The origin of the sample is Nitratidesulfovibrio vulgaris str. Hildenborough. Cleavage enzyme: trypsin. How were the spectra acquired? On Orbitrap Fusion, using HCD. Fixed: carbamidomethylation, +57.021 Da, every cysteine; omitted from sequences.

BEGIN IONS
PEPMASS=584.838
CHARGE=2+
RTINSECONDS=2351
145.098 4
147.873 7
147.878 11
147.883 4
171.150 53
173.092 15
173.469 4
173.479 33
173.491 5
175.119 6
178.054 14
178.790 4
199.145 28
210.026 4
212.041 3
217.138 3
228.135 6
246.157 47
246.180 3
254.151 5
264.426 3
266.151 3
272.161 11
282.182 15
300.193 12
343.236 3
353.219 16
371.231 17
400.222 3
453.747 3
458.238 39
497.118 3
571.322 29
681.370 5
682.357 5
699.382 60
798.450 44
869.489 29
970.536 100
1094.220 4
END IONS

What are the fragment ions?
175.12: y1
246.16: y2
458.24: y4
571.32: y5
699.38: y6
798.45: y7
869.49: y8
970.54: y9
199.15: b2
300.19: b3
371.23: b4
681.37: y6-H2O
682.36: y6-NH3
282.18: b3-H2O
353.22: b4-H2O
171.15: a2
343.24: a4
145.10: int(TA-CO)
173.09: int(TA)
228.14: int(VQ)
254.15: int(VTA-H2O)
272.16: int(VTA)
400.22: int(TAVQ)

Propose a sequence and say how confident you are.
  VVTAVQLPDAR | 0.99

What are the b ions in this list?
b2, b3 and b4.

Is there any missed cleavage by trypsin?
No.

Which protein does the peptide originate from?
HD domain protein (DVU_2068, Q72AC9), residues 146 to 156.